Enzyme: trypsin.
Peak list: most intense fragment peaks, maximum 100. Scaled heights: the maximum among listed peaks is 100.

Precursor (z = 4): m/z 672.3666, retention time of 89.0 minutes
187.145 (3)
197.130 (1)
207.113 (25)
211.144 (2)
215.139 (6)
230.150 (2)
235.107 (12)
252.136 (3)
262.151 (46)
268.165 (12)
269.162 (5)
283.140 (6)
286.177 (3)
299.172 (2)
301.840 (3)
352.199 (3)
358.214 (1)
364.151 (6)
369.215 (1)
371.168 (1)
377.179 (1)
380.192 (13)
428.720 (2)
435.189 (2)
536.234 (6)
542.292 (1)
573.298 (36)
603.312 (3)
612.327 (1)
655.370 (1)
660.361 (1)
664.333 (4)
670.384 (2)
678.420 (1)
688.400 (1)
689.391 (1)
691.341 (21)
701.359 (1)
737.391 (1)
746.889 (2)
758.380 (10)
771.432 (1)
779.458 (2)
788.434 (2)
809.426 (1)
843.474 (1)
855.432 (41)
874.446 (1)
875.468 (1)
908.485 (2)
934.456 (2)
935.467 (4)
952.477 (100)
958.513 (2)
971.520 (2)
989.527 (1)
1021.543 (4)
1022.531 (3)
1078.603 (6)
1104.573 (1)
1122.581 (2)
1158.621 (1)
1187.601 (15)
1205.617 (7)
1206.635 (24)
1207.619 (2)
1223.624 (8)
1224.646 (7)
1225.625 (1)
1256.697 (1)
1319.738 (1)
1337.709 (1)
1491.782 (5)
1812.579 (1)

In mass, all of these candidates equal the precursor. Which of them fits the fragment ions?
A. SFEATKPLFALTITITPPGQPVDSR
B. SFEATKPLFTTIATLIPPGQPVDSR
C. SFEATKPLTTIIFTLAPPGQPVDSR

Selected: B, SFEATKPLFTTIATLIPPGQPVDSR. Count the b and y ions that match: 13 for A, 16 for B and 12 for C.

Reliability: 0.99
Fragment matches: internal-TI-28 = 187.15 | internal-PV = 197.13 | a2 = 207.11 | internal-PL = 211.14 | internal-TI = 215.14 | internal-TK = 230.15 | b2 = 235.11 | internal-PPG = 252.14 | y2 = 262.15 | internal-TIA-18 = 268.17 | internal-PGQ = 283.14 | internal-TIA = 286.18 | internal-PLF = 358.21 | b3 = 364.15 | y3 = 377.18 | internal-PPGQ = 380.19 | b4 = 435.19 | b5 = 536.23 | y5 = 573.30 | b11-18^2 = 603.31 | b11^2 = 612.33 | b6 = 664.33 | y6 = 701.36 | y7 = 758.38 | y8 = 855.43 | y9-17 = 935.47 | y9 = 952.48 | b9 = 1021.54 | b10-18 = 1104.57 | b10 = 1122.58 | b11-18 = 1205.62 | b11 = 1223.62 | b14-17 = 1491.78